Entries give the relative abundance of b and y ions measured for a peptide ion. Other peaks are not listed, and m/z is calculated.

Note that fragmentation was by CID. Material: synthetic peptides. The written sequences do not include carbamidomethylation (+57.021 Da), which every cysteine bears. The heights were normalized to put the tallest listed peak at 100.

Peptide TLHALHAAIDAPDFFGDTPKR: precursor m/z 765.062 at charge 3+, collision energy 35
251.161	4	y4++
268.663	7	b5++
303.214	4	y2+
308.674	7	y5++
337.185	11	y6++
352.198	15	b3+
372.711	7	b7++
400.267	37	y3+
408.230	15	b8++
410.719	11	y7++
423.235	22	b4+
464.772	19	b9++
484.253	26	y8++
501.314	67	y4+
522.285	41	b10++
536.319	22	b5+
541.767	15	y9++
557.804	74	b11++
590.293	81	y10++
606.330	22	b12++
616.341	19	y5+
625.812	85	y11++
663.844	37	b13++
673.378	78	b6+
683.325	22	y12++
737.378	100	b14++
739.867	30	y13++
744.415	59	b7+
775.386	19	y14++
810.904	63	y15++
815.452	19	b8+
820.431	37	y7+
839.423	11	b16++
879.434	85	y16++
896.936	33	b17++
928.536	22	b9+
935.976	44	y17++
947.460	11	b18++
967.500	19	y8+
971.495	56	y18++
1040.024	44	y19++
1043.563	59	b10+
1060.034	22	b20++
1082.526	19	y9+
1096.566	11	y20++
1114.600	52	b11+
1179.579	52	y10+
1250.616	7	y11+
1326.680	7	b13+
1365.643	15	y12+

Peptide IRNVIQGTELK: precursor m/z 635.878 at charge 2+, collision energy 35
260.197	30	y2+
270.192	8	b2+
362.727	2	b6++
384.235	3	b3+
389.239	3	y3+
441.761	3	b8++
483.304	9	b4+
490.287	4	y4+
506.283	8	b9++
547.309	22	y5+
579.336	5	y10++
596.388	30	b5+
675.367	10	y6+
724.446	29	b6+
781.468	6	b7+
788.451	8	y7+
882.516	12	b8+
887.520	3	y8+
1001.563	15	y9+
1011.558	100	b9+
1124.642	51	b10+

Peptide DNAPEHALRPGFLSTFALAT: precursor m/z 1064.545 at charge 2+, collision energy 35
664.269	3	b6+
710.372	2	y7+
735.306	4	b7+
753.378	3	b14++
801.444	2	y15++
803.902	4	b15++
848.390	7	b8+
877.436	14	b16++
912.955	72	b17++
914.491	11	y17++
950.010	8	y18++
969.497	86	b18++
1004.491	100	b9+
1007.031	19	y19++
1027.546	2	y10+
1124.599	9	y11+
1280.700	7	y12+
1305.633	2	b12+
1393.784	4	y13+
1418.718	4	b13+
1464.821	4	y14+
1601.880	2	y15+
1606.797	1	b15+

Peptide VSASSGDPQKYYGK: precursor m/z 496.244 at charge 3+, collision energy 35
187.108	7	b2+
345.177	1	b4+
442.237	21	y7++
528.261	6	y9++
571.777	7	y10++
604.257	3	b7+
615.293	26	y11++
642.299	2	b12++
650.812	100	y12++
694.328	52	y13++

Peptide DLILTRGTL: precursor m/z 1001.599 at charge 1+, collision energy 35
342.202	3	b3+
455.286	2	b4+
547.320	2	y5+
556.334	1	b5+
660.404	2	y6+
712.435	13	b6+
769.457	2	b7+
773.488	7	y7+
870.504	5	b8+
886.572	100	y8+

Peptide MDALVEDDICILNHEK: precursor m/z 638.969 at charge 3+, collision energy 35
247.075	9	b2+
318.112	15	b3+
413.214	3	y3+
431.196	6	b4+
513.774	2	y8++
527.257	1	y4+
530.264	4	b5+
571.287	2	y9++
628.801	6	y10++
693.322	43	y11++
742.856	100	y12++
753.425	1	y6+
799.398	34	y13++
834.917	83	y14++
892.430	57	y15++
913.456	1	y7+

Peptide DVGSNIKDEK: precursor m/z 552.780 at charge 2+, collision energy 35
215.103	6	b2+
272.124	2	b3+
276.155	48	y2+
359.156	1	b4+
391.182	8	y3+
417.222	4	y7++
445.733	55	y8++
473.199	1	b5+
495.267	70	y9++
519.277	9	y4+
586.283	7	b6+
632.361	5	y5+
714.378	10	b7+
746.404	8	y6+
829.405	100	b8+
833.436	6	y7+
890.458	47	y8+
958.448	9	b9+

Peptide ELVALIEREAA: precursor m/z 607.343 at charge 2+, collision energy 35
243.134	3	b2+
290.135	2	y3+
342.202	4	b3+
413.239	4	b4+
446.236	7	y4+
462.779	3	b8++
486.280	6	y9++
526.324	12	b5+
527.301	38	b9++
542.822	3	y10++
562.819	100	b10++
575.278	21	y5+
639.408	8	b6+
688.362	21	y6+
768.450	6	b7+
801.446	9	y7+
872.484	9	y8+
924.551	5	b8+
971.552	3	y9+
1053.594	16	b9+

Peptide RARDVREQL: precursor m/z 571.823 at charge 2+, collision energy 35
377.725	42	b6++
384.247	16	b3+
442.246	26	b7++
458.254	21	y7++
493.773	21	y8++
499.274	37	b4+
506.276	68	b8++
545.304	16	y4+
644.373	100	y5+
759.400	32	y6+

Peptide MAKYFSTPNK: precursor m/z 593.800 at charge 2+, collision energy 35
203.085	2	b2+
261.156	5	y2+
331.180	14	b3+
347.182	1	y6++
358.208	19	y3+
364.675	3	b6++
415.199	1	b7++
459.256	11	y4+
463.726	3	b8++
492.761	89	y8++
494.243	36	b4+
520.747	3	b9++
528.280	21	y9++
546.288	24	y5+
641.312	17	b5+
693.357	63	y6+
728.344	10	b6+
829.391	19	b7+
856.420	100	y7+
926.444	2	b8+
984.515	13	y8+
1040.487	10	b9+
1055.552	5	y9+

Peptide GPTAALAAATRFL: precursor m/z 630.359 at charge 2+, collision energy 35
279.170	33	y2+
398.203	6	b5+
435.271	19	y3+
491.277	88	b11++
511.287	15	b6+
536.319	22	y4+
564.812	100	b12++
582.325	17	b7+
607.356	26	y5+
653.362	14	b8+
678.393	25	y6+
724.399	17	b9+
749.430	24	y7+
825.446	10	b10+
862.515	19	y8+
933.552	4	y9+
981.548	89	b11+
1128.616	2	b12+